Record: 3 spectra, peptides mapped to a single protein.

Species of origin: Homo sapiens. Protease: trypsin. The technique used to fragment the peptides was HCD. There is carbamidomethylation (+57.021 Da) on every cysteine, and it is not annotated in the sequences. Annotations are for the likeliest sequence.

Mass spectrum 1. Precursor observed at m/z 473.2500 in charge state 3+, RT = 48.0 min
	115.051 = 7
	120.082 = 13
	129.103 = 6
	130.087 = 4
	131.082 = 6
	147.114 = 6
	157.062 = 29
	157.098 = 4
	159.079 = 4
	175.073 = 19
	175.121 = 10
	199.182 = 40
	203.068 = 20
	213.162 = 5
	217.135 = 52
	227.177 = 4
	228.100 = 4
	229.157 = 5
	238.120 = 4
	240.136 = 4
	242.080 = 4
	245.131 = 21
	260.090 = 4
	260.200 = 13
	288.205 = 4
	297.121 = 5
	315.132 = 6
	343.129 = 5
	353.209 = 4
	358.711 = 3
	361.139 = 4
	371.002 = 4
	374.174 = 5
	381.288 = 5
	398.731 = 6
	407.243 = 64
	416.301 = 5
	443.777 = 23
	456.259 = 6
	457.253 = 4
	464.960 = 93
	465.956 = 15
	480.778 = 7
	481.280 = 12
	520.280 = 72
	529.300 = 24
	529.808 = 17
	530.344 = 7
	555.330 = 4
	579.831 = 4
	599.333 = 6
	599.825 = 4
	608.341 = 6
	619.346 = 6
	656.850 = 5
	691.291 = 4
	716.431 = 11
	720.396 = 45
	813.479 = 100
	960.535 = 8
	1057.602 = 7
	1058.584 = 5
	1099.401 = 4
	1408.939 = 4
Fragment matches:
ion	m/z
y1 +R	175.12
y2 +I	288.21
y3 +K	416.30
y4 +N	530.34
y5 +W	716.43
y5^2	358.71
y6 +P	813.48
y6^2	407.24
y7^2 +F	480.78
y8 +P	1057.60
y8^2	529.30
y9^2 +T	579.83
y10^2 +G	608.34
b2 +SD	203.07
b3 +G	260.09
b4 +T	361.14
y6-NH3^2	398.73
y10-H2O^2	599.33
y10-NH3^2	599.83
y11-H2O^2	656.85
b3-H2O	242.08
b4-H2O	343.13
a2	175.07
imm F	120.08
Potential peptides: {"SDGTPFPWNKIR": "99%"}

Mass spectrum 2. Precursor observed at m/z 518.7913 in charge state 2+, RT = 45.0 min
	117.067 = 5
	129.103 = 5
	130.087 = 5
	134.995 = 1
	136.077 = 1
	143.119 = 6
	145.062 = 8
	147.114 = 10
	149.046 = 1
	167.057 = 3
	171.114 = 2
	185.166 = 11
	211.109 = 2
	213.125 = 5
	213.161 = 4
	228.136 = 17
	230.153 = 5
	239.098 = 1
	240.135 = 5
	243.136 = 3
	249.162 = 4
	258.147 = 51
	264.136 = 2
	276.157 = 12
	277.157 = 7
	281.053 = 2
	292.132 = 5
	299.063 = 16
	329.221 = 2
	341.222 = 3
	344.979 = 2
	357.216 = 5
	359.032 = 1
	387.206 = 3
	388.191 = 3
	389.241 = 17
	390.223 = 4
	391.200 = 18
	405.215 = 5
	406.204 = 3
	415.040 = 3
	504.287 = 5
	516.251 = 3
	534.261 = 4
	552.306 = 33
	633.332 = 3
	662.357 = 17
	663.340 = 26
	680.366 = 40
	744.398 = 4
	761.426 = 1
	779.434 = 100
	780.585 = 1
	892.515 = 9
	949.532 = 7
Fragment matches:
ion	m/z
y1 +K	147.11
y2 +Q[Deamidated]	276.16
y3 +L	389.24
y4 +Y	552.31
y5 +Q	680.37
y6 +V	779.43
y6^2	390.22
y7 +I	892.52
b2 +SG	145.06
b3 +I	258.15
b4 +V	357.22
b7 +QYL	761.43
y1-H2O	129.10
y1-NH3	130.09
y5-NH3	663.34
b3-H2O	240.14
b7-NH3	744.40
a2	117.07
a3	230.15
a4	329.22
internal-GI-CO	143.12
internal-GI	171.11
internal-IV-CO	185.17
internal-IV	213.16
internal-VQ	228.14
internal-LQ[Deamidated]	243.14
internal-YL-CO	249.16
internal-QY-CO	264.14
internal-YL	277.16
internal-QY	292.13
internal-IVQ	341.22
internal-VQY	391.20
internal-QYL	405.22
internal-IVQY	504.29
internal-QYLQ[Deamidated]	534.26
imm Y	136.08
Potential peptides: {"SGIVQYLQ[Deamidated]K": "99%"}

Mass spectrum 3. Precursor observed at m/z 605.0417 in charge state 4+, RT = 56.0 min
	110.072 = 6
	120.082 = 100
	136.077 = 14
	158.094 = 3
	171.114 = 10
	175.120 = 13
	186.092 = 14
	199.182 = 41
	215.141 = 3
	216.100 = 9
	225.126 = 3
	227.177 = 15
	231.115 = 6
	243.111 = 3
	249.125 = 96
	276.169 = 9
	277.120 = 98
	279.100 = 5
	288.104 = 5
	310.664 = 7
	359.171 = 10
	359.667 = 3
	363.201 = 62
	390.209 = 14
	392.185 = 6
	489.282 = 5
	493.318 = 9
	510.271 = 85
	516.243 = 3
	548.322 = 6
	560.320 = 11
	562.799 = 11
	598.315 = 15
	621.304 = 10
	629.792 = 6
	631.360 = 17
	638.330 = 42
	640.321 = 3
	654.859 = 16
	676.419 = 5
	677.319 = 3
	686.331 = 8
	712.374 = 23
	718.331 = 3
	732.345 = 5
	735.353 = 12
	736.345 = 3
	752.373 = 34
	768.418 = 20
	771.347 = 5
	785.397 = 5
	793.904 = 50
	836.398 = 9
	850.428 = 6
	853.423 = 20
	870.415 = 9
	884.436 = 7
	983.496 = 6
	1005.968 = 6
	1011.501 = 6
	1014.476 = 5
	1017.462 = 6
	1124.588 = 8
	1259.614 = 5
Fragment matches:
ion	m/z
y1 +R	175.12
y2 +T	276.17
y3 +S	363.20
y4 +F	510.27
y5 +Q	638.33
y6 +N	752.37
y7 +T	853.42
y9 +GT	1011.50
y19^2	1014.48
b2 +FE	277.12
b3 +L	390.21
b12	1259.61
b14^2 +M[Oxidation]G	732.35
y1-NH3	158.09
y5-NH3	621.30
y5-H2O^2	310.66
y6-NH3	735.35
y7-NH3	836.40
y19-NH3^2	1005.97
a2	249.13
internal-LG	171.11
internal-TN	216.10
internal-NQ	243.11
imm H	110.07
imm F	120.08
Potential peptides: {"FELGSSSIAHMVM[Oxidation]GTTNQFSTR": "85%", "FELGSSSIAHM[Oxidation]VMGTTNQFSTR": "10%"}
The site of the modification is ambiguous.

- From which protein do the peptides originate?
  Endoplasmic reticulum aminopeptidase 1 (ERAP1, Q9NZ08).

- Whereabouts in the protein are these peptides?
  SDGTPFPWNKIR (42-53), SGIVQYLQK (459-467), FELGSSSIAHMVMGTTNQFSTR (864-885).

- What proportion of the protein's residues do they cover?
  They account for 43 of the protein's 941 residues (5%).